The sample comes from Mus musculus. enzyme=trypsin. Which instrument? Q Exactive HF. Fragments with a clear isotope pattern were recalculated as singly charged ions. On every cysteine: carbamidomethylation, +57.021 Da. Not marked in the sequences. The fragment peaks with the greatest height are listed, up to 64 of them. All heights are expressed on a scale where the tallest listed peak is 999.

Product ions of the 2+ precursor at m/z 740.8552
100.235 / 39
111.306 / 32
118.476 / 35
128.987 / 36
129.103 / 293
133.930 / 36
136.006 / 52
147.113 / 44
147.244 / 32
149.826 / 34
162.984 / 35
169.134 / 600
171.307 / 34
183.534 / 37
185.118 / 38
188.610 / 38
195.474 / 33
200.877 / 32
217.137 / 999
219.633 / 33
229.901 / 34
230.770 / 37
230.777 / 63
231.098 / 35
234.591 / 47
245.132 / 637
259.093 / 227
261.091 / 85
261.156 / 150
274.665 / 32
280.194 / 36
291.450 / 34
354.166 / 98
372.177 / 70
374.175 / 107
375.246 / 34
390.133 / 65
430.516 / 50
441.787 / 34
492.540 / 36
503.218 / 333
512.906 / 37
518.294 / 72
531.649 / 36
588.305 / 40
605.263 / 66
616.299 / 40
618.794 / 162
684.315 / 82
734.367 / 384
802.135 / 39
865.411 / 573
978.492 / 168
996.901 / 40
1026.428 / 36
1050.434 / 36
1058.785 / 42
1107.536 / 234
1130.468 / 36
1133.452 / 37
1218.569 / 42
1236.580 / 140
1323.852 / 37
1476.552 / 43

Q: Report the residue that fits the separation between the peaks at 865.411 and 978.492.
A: The residue mass of leucine or isoleucine (L/I) is 113.084, which matches the gap of 113.081.

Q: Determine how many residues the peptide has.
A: Residue count: 12.

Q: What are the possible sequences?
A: LMEEIMSEKENK (99%)

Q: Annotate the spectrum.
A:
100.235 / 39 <?>
111.306 / 32 <?>
118.476 / 35 <?>
128.987 / 36 <?>
129.103 / 293 <y1-H2O>
133.930 / 36 <?>
136.006 / 52 <?>
147.113 / 44 <y1>
147.244 / 32 <?>
149.826 / 34 <?>
162.984 / 35 <?>
169.134 / 600 <?>
171.307 / 34 <?>
183.534 / 37 <?>
185.118 / 38 <?>
188.610 / 38 <?>
195.474 / 33 <?>
200.877 / 32 <?>
217.137 / 999 <a2>
219.633 / 33 <?>
229.901 / 34 <?>
230.770 / 37 <?>
230.777 / 63 <?>
231.098 / 35 <int(EE-CO)>
234.591 / 47 <?>
245.132 / 637 <b2>
259.093 / 227 <int(EE)>
261.091 / 85 <int(ME)>
261.156 / 150 <y2>
274.665 / 32 <?>
280.194 / 36 <?>
291.450 / 34 <?>
354.166 / 98 <int(EEI-H2O)>
372.177 / 70 <int(EEI)>
374.175 / 107 <b3>
375.246 / 34 <?>
390.133 / 65 <int(MEE)>
430.516 / 50 <?>
441.787 / 34 <?>
492.540 / 36 <?>
503.218 / 333 <b4>
512.906 / 37 <?>
518.294 / 72 <y4>
531.649 / 36 <?>
588.305 / 40 <a5>
605.263 / 66 <?>
616.299 / 40 <b5>
618.794 / 162 <y10^2+>
684.315 / 82 <y11^2+>
734.367 / 384 <y6>
802.135 / 39 <?>
865.411 / 573 <y7>
978.492 / 168 <y8>
996.901 / 40 <?>
1026.428 / 36 <?>
1050.434 / 36 <?>
1058.785 / 42 <?>
1107.536 / 234 <y9>
1130.468 / 36 <?>
1133.452 / 37 <?>
1218.569 / 42 <y10-H2O>
1236.580 / 140 <y10>
1323.852 / 37 <?>
1476.552 / 43 <?>

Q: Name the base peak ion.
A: It is a2 at m/z 217.137: the first 2 residues (LM), charge 1+, minus CO.

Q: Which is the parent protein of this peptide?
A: Probable ATP-dependent RNA helicase DDX5 (Ddx5, Q61656), residues 332 to 343.